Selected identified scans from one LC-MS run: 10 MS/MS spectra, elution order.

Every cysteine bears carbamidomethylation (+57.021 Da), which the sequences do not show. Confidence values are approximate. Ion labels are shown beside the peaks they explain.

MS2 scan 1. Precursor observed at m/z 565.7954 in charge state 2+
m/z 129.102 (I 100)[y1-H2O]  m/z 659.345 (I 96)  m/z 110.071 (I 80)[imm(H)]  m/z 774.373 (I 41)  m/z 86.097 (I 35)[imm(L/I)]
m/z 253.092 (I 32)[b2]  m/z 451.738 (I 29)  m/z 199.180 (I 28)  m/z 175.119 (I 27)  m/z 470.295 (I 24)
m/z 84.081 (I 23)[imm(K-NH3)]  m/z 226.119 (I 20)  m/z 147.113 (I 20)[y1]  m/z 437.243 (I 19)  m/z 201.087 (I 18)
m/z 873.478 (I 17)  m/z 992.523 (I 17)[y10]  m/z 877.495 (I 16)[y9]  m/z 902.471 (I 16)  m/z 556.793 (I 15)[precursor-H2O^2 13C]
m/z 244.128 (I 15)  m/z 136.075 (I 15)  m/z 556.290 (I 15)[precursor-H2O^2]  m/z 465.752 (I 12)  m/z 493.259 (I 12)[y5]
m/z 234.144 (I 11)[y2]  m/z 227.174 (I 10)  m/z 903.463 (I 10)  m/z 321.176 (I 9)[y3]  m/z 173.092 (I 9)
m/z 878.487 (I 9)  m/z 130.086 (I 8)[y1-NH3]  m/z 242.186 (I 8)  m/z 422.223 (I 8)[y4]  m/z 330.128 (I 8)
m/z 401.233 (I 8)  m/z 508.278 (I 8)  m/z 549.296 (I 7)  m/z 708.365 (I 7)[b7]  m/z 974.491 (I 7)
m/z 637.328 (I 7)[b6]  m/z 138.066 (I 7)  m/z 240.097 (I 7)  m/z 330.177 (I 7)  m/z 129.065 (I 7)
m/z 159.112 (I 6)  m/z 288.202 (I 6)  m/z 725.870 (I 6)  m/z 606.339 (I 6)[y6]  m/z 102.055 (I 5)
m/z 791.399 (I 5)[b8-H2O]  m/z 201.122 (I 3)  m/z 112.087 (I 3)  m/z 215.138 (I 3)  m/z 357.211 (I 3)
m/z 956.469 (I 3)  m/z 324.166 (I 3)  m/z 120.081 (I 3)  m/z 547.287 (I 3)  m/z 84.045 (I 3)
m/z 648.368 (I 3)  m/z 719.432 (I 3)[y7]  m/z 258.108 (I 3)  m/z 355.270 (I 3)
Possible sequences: {"HDGTLLATSSK at M+1": 0.99}
Formula: C47H80N14O18; Bond coverage: 9 of 10; Measured neutral mass: 1129.576 Da (M+1 peak); Stretches of unproven order: G3-T4

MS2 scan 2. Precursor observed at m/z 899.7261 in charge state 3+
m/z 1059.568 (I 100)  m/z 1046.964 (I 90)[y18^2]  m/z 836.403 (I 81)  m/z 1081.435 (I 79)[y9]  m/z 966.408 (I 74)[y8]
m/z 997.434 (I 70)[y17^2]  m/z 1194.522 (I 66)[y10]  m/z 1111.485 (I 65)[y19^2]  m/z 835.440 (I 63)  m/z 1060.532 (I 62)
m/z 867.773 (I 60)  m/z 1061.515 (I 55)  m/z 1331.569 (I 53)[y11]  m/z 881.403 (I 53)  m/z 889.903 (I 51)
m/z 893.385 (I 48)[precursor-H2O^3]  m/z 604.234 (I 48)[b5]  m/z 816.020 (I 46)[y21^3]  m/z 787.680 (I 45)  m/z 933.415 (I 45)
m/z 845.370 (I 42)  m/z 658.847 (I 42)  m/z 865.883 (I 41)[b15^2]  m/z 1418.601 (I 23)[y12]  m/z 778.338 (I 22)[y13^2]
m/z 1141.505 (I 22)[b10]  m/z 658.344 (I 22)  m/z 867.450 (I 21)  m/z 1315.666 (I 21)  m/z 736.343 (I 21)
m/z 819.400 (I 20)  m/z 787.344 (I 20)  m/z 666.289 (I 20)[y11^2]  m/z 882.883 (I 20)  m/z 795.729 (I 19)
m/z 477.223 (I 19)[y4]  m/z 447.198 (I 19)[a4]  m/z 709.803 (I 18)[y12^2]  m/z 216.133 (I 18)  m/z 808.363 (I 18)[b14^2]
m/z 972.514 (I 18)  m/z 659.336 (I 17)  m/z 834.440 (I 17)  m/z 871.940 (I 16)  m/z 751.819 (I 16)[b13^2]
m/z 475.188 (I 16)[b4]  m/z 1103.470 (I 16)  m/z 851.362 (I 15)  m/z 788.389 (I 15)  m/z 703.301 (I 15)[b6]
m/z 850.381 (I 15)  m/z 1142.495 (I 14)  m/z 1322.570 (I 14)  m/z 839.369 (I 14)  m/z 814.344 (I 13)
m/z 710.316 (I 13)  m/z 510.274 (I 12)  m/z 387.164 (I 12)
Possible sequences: {"YSSHEVTEHAHSHLDTEMQGNMR at M+1": 0.90}
Formula: C110H166N36O40S2; Bond coverage: 11 of 22; Measured neutral mass: 2696.156 Da (M+1 peak); Stretches of unproven order: Y1-S2, S3-H4, T7-A10, T16-Q19, G20-R23

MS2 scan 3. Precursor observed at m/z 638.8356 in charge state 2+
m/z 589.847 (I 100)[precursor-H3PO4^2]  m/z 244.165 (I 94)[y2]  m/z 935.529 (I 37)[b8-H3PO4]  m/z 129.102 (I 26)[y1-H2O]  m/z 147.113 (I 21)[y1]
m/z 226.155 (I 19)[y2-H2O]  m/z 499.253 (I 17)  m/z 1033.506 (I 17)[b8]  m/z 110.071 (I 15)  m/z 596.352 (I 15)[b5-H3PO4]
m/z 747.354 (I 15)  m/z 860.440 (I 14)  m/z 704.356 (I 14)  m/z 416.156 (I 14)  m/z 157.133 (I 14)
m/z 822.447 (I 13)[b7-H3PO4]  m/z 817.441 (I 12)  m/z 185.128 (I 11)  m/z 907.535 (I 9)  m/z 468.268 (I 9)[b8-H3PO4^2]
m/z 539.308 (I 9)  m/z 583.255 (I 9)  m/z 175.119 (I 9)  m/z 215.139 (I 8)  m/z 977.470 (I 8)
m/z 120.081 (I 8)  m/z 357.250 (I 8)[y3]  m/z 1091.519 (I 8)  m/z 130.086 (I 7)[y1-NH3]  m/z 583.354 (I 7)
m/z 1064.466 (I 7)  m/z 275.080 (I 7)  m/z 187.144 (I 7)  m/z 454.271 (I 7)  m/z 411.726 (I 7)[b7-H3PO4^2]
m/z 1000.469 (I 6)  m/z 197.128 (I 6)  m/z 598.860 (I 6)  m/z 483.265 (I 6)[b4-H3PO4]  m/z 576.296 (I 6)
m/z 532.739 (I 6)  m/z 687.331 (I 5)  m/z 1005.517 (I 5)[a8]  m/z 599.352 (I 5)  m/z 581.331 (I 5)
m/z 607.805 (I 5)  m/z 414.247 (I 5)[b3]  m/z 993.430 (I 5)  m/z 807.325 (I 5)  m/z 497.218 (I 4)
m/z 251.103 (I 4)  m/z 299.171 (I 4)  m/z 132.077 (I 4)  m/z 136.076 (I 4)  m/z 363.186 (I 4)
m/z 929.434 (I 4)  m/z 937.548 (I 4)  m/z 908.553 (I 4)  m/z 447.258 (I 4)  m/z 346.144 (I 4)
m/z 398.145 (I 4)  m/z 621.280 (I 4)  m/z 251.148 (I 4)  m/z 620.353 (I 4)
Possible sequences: {"REKS(ph)IPEIPK": 0.98}
Formula: C53H94N15O19P; Bond coverage: 4 of 9; Measured neutral mass: 1275.657 Da; Stretches of unproven order: R1-K3, S4-E7

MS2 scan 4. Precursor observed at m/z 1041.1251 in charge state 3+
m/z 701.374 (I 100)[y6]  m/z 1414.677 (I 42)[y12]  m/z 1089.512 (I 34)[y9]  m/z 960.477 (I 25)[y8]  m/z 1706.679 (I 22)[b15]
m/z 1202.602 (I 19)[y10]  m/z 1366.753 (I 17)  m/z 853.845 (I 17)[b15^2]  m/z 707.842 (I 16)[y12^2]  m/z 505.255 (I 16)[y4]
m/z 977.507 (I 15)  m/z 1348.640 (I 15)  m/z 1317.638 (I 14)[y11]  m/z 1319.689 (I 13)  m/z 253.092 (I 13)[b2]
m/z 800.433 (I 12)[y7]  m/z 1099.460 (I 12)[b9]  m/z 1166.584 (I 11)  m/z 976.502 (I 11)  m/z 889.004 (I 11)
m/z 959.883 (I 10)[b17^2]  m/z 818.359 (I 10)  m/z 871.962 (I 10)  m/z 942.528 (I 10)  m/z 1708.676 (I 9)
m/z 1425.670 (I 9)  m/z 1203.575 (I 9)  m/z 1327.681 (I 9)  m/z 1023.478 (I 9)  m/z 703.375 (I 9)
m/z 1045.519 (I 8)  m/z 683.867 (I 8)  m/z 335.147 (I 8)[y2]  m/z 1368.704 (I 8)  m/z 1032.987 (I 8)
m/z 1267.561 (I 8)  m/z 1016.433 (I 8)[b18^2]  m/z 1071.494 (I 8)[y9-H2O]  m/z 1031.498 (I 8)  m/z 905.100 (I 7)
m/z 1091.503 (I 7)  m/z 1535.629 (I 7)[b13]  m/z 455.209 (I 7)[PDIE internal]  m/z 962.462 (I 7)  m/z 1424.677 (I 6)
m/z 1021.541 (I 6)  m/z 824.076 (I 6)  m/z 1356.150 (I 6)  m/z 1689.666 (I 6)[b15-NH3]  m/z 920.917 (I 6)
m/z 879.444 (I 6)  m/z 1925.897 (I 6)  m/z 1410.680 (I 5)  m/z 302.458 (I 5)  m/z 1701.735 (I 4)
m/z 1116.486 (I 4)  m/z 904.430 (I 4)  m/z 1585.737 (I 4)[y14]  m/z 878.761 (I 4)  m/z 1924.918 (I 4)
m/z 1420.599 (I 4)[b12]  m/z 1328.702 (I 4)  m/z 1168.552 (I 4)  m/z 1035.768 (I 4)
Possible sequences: {"DHKPTCSCITGYDGNPDIECVPVGICR at M+1": 0.99}
Formula: C128H202N38O45S4; Bond coverage: 13 of 26; Measured neutral mass: 3120.353 Da (M+1 peak); Stretches of unproven order: D1-H2, K3-I9, T10-Y12, G14-N15, P22-V23, G24-I25, C26-R27

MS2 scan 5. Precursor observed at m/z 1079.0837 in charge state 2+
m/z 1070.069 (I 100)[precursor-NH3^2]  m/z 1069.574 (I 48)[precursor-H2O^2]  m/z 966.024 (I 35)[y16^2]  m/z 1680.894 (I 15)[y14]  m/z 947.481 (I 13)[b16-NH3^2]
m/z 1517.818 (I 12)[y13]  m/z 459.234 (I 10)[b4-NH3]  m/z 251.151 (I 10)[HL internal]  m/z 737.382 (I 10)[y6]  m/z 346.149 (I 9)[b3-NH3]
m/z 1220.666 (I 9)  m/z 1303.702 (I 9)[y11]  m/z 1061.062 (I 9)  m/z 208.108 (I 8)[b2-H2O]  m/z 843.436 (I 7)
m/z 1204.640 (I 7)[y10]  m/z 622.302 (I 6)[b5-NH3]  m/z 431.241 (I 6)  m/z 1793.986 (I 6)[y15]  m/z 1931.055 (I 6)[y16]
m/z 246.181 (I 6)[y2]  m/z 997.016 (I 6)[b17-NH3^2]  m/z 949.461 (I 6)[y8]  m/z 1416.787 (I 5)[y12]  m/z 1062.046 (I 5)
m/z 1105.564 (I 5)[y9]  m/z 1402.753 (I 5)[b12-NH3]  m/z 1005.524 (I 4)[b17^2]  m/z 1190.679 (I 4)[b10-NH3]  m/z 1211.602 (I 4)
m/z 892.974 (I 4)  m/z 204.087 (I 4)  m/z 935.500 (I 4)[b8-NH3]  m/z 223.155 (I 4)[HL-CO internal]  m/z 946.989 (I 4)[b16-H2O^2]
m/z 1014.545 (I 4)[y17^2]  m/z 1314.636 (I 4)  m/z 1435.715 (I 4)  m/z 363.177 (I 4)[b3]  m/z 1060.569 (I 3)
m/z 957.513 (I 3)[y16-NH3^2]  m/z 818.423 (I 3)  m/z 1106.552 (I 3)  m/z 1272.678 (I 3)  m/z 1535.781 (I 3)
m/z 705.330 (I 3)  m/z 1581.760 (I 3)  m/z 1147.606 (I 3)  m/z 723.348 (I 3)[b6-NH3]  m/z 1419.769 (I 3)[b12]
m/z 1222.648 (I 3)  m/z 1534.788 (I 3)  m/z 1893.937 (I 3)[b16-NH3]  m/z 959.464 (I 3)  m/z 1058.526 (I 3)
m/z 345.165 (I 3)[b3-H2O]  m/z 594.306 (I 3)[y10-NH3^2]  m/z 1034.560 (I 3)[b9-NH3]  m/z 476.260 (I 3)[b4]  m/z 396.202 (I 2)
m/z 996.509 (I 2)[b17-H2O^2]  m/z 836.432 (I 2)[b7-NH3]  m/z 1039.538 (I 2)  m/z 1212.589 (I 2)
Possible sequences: {"QPHLYTLVVRPDNTFEVK at M+1": 0.99}
Formula: C99H154N26O28; Bond coverage: 13 of 17; Measured neutral mass: 2156.153 Da (M+1 peak); Stretches of unproven order: P11-D12, N13-E16

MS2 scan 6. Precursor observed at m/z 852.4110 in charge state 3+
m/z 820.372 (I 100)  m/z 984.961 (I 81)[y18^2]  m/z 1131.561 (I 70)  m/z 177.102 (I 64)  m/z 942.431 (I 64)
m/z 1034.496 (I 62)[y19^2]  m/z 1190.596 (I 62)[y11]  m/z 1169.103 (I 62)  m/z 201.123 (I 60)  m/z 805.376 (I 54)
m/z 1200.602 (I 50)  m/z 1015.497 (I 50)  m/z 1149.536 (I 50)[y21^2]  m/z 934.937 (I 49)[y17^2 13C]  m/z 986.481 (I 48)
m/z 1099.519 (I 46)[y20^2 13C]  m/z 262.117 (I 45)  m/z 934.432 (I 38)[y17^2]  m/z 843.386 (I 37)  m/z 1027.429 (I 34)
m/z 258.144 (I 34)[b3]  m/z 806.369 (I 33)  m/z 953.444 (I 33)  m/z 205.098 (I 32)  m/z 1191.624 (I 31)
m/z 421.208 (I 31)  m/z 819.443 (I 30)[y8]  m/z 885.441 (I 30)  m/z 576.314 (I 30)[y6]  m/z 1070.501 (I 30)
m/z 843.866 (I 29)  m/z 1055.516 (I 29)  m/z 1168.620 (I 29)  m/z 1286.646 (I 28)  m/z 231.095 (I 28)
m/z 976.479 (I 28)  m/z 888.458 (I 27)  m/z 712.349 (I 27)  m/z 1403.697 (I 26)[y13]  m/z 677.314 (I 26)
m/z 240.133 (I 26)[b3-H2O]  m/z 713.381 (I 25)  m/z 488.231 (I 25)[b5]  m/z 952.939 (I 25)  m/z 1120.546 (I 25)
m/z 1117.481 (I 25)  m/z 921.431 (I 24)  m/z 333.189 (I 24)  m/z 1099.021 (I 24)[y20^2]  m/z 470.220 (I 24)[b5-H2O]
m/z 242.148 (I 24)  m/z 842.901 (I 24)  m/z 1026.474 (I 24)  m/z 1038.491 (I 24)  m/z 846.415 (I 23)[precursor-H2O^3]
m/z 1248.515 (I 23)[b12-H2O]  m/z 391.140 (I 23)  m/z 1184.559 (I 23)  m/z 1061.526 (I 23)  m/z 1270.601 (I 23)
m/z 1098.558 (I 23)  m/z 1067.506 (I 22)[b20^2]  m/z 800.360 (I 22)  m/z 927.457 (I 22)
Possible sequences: {"TGVTEVTGDEYNVEELDKGPGAFK": 0.90}
Formula: C111H171N27O42; Bond coverage: 10 of 23; Measured neutral mass: 2554.211 Da; Cleavage: one end was not made by the enzyme; Stretches of unproven order: T1-V3, G8-Y11, N12-V13, E14-L16, D17-K18, G19-P20, G21-K24

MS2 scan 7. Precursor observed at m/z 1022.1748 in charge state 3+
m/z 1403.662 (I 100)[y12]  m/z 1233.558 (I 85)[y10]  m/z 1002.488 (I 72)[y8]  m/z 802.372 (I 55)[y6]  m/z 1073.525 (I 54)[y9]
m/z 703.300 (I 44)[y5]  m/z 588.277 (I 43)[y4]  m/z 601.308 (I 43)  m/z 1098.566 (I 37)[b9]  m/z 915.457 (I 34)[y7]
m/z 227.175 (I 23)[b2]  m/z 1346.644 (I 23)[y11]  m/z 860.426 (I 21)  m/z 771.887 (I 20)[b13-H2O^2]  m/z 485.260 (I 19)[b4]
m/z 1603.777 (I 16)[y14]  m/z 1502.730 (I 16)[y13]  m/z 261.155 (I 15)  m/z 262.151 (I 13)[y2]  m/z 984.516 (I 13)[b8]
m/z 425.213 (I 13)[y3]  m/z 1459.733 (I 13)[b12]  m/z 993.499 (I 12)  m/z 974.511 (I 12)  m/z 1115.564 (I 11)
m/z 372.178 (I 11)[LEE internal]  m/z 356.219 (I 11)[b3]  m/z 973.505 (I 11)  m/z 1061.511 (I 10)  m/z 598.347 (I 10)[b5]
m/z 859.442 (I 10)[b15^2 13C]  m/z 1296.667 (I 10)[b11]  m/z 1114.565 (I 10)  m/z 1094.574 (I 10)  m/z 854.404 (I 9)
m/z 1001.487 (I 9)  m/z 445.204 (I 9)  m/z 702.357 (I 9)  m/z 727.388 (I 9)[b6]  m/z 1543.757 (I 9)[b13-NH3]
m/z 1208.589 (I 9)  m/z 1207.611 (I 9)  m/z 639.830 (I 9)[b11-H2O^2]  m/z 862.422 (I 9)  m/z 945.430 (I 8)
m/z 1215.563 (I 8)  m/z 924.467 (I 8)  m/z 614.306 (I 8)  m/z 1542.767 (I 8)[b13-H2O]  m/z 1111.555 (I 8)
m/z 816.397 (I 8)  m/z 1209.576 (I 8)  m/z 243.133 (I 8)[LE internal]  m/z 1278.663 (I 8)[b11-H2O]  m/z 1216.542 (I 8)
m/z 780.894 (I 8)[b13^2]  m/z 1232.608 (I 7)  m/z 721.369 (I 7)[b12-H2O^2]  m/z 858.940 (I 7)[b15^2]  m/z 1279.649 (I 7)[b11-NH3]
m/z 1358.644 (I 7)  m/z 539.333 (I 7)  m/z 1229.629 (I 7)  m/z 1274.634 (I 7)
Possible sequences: {"ILEEIEKENPTYTVGLCASLVDYYSR at M+2": 0.99}
Formula: C136H212N32O46S; Bond coverage: 21 of 25; Measured neutral mass: 3063.503 Da (M+2 peak); Stretches of unproven order: K7-E8, P10-T11, S25-R26

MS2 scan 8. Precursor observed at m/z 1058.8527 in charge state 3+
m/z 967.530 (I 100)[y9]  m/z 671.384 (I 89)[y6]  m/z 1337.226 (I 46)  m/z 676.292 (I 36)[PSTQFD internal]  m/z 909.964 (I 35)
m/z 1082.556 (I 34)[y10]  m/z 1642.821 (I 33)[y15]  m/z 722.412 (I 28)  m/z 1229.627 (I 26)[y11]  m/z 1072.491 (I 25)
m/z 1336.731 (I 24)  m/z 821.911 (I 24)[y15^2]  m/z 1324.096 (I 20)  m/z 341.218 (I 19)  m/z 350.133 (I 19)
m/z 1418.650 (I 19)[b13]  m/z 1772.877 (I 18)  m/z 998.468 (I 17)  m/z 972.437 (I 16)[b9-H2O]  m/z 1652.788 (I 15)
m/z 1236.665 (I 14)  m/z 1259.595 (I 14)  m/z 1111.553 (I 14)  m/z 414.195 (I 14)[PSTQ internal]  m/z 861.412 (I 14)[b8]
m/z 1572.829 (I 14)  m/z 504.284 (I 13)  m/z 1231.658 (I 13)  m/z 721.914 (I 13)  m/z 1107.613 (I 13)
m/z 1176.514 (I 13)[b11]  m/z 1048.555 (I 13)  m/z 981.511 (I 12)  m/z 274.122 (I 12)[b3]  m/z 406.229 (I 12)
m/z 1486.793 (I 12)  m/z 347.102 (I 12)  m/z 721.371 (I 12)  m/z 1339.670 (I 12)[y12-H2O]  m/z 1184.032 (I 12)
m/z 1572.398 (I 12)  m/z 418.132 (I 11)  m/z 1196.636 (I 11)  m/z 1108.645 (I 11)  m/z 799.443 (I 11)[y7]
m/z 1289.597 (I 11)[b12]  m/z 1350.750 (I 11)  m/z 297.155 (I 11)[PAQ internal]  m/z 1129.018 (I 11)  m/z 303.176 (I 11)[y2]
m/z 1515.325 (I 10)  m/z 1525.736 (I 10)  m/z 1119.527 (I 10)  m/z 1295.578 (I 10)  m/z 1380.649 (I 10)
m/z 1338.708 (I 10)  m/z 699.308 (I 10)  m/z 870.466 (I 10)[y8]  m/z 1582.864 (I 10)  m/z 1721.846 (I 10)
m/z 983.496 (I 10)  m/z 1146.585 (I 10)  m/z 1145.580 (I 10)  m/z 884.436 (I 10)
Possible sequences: {"AAMFPETLEEGIEIPSTQFDPAQPTAVQR at M+1": 0.90}
Formula: C140H217N35O47S; Bond coverage: 13 of 28; Measured neutral mass: 3173.536 Da (M+1 peak); Stretches of unproven order: A1-M3, F4-L8, E9-G11, P15-Q18, P24-V27, Q28-R29

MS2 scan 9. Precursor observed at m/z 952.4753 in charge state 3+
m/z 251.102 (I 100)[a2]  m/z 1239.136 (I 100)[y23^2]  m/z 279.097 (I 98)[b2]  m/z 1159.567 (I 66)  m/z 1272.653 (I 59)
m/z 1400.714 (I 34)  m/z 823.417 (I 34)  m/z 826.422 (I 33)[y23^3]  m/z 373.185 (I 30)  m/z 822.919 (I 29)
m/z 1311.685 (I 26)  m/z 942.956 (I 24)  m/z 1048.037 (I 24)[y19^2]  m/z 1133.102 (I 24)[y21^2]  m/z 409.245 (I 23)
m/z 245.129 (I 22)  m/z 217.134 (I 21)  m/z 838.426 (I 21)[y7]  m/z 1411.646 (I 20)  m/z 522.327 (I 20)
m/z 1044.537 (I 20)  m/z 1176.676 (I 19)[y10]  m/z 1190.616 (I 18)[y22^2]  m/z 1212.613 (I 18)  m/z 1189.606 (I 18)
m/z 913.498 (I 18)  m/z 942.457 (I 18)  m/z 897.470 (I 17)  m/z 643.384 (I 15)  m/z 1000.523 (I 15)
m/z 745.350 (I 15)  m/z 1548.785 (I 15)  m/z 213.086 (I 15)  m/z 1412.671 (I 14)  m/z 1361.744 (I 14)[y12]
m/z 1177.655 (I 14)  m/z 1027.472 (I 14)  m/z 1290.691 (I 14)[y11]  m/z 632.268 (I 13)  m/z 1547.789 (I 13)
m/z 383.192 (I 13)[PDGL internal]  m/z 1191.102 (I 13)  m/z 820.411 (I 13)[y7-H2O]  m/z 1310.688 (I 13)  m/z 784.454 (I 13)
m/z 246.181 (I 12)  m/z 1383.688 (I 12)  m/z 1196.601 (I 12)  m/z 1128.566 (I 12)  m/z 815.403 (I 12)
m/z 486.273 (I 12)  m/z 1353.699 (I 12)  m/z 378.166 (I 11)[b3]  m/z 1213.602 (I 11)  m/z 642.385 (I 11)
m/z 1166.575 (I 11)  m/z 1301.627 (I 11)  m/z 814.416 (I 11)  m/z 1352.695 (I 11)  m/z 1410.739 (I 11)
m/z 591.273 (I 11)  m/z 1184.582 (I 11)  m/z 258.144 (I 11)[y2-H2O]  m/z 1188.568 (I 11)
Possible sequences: {"DYVPDGLSDFAEALANPIKYQSAIEK at M+1": 0.90}
Formula: C129H196N30O43; Bond coverage: 9 of 25; Measured neutral mass: 2854.404 Da (M+1 peak); Stretches of unproven order: D1-Y2, G6-L7, S8-L14, P17-K19, Y20-K26

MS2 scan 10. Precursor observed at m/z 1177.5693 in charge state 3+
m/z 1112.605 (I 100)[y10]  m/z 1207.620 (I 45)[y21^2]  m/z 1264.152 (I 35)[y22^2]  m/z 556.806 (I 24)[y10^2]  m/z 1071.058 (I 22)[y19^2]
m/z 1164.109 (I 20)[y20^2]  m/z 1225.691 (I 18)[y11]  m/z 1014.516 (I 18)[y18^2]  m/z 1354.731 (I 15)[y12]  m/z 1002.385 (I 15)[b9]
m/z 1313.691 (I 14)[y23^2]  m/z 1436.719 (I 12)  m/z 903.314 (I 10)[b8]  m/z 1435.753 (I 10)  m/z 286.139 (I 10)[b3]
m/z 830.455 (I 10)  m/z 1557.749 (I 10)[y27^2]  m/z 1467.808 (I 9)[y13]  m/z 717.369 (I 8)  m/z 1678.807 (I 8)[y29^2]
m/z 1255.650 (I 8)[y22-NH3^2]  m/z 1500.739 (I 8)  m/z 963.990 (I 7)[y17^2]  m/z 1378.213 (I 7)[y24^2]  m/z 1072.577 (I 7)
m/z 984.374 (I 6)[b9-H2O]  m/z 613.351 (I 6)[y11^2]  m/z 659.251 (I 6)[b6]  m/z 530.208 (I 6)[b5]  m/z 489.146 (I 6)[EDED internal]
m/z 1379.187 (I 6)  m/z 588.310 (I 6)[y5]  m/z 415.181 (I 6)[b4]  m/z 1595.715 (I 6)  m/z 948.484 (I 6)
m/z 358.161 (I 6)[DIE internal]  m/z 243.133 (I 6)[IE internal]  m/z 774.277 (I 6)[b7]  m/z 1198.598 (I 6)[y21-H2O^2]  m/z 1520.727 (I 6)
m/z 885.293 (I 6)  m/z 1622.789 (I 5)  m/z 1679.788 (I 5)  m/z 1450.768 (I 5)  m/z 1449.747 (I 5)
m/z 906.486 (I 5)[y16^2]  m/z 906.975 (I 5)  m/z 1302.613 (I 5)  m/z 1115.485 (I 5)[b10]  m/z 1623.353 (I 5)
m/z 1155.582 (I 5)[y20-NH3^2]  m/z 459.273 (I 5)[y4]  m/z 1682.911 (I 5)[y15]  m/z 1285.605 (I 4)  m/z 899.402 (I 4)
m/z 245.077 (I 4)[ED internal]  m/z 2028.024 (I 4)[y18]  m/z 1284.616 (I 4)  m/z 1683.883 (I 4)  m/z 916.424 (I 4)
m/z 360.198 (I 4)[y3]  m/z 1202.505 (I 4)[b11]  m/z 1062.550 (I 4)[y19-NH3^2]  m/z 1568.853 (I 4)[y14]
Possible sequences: {"GDIEDEDEVLSWLTDENTLEIPGKIEEVNAR at M+2": 0.99}
Formula: C151H238N38O59; Bond coverage: 23 of 30; Measured neutral mass: 3529.686 Da (M+2 peak); Stretches of unproven order: G1-D2, P22-E26, N29-R31

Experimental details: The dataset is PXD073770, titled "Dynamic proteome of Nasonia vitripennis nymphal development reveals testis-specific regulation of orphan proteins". The material is from Nasonia vitripennis. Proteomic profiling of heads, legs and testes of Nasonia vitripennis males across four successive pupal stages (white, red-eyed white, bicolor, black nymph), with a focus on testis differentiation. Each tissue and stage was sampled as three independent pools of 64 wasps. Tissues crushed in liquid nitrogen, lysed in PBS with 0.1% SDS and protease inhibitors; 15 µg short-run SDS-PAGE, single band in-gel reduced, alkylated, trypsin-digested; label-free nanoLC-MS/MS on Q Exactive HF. Proteolytic enzyme: trypsin. Tandem mass spectra were obtained on Q Exactive HF.